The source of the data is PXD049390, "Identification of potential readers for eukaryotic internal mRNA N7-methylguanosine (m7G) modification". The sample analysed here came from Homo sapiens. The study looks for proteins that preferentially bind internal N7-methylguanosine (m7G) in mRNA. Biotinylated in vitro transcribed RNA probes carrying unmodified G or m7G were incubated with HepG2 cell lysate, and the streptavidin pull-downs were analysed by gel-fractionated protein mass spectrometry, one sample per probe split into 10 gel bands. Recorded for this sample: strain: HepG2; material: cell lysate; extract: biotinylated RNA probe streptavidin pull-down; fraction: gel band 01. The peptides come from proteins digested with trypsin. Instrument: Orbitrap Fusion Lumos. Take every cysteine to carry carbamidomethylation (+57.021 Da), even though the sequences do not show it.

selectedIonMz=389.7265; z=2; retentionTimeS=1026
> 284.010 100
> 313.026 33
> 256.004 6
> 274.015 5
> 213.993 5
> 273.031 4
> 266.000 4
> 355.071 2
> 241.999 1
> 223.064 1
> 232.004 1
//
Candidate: VEAFKGK
Certainty: 60%
Alternatives: none
Measured neutral mass: 777.438 Da
Peaks accounted for: none made